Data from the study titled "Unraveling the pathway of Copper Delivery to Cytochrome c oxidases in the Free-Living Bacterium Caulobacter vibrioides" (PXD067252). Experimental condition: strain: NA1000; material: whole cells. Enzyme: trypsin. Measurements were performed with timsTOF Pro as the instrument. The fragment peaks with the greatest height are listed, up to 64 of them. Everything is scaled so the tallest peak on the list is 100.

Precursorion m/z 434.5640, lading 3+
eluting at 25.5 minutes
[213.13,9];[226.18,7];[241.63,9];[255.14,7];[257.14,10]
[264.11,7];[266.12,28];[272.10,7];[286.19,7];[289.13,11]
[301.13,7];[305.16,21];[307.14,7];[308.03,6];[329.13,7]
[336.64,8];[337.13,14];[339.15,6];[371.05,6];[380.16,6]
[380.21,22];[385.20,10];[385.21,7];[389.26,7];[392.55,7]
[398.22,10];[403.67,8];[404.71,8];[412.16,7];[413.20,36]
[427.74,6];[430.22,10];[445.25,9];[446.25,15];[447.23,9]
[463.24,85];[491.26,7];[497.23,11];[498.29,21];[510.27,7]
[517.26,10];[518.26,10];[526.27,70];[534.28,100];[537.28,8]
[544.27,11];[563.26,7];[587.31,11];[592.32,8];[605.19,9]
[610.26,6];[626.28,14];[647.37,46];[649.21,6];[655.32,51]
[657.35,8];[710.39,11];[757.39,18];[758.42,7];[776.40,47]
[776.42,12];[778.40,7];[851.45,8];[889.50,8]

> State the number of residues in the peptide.
It has 11 residues.

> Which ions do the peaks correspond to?
- 463.24: y3 +C[Carbamidomethyl]KR
- 534.28: y4 +A
- 647.37: y5 +L
- 776.40: y6 +E
- 889.50: y7 +I
- 445.25: y7++
- 587.31: y9++ +HF
- 266.12: b3 +GAH
- 413.20: b4 +F
- 526.27: b5 +I
- 655.32: b6 +E
- 286.19: y2-NH3
- 517.26: y4-NH3
- 510.27: y8-NH3++
- 385.20: a4

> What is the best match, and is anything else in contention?
GAHFIELAC[Carbamidomethyl]KR [0.99]